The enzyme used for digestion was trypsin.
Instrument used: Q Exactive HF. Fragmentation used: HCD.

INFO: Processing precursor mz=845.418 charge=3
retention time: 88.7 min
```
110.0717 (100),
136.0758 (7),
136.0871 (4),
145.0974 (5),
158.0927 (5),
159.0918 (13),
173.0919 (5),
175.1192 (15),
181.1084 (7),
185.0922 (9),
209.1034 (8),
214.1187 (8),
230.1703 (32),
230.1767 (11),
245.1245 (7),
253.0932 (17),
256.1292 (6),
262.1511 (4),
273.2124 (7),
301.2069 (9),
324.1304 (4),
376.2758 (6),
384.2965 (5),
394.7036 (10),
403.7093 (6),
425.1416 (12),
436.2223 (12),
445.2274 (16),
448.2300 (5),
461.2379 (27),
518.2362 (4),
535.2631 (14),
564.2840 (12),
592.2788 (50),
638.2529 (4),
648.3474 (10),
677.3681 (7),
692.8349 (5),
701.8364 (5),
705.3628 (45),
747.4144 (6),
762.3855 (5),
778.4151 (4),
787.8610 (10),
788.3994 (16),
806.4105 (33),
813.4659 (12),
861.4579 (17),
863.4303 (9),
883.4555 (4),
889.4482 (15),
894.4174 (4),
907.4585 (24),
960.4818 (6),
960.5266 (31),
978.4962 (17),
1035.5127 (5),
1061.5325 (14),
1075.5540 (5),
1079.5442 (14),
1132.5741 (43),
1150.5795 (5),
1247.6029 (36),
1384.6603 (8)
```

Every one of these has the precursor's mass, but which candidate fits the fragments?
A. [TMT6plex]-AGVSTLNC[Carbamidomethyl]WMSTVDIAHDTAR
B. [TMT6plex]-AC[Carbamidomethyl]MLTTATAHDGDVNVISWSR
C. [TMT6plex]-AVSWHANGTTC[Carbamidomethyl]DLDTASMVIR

Which one? B, [TMT6plex]-AC[Carbamidomethyl]MLTTATAHDGDVNVISWSR. Match counts for b and y ions: 2 for A, 25 for B and 2 for C.

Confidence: almost certain, 99%
Fragment annotation:
ion	m/z
y1+	175.12
y2+	262.15
y3+	448.23
y4+	535.26
y5+	648.35
y6+	747.41
y7+	861.46
y8+	960.53
y9+	1075.55
y10+	1132.57
y11+	1247.60
y12+	1384.66
y12++	692.83
b1+	301.21
b2+	461.24
b3+	592.28
b4+	705.36
b5+	806.41
b6+	907.46
b7+	978.50
b8+	1079.54
b9+	1150.58
b11++	701.84
b13++	787.86
b15++	894.42
y1-NH3+	158.09
y2-NH3+	245.12
y4-NH3+	518.24
b5-H2O+	788.40
b6-H2O+	889.45
b7-H2O+	960.48
b8-H2O+	1061.53
a1+	273.21
a3+	564.28
a4+	677.37
a5+	778.42
internal-TA-CO	145.10
internal-TA	173.09
internal-AH-CO	181.11
internal-AH	209.10
internal-VN	214.12
internal-HD	253.09
internal-AHD	324.13
internal-HDGD	425.14
Imm-H	110.07
Imm-W	159.09
cleaved tag	230.17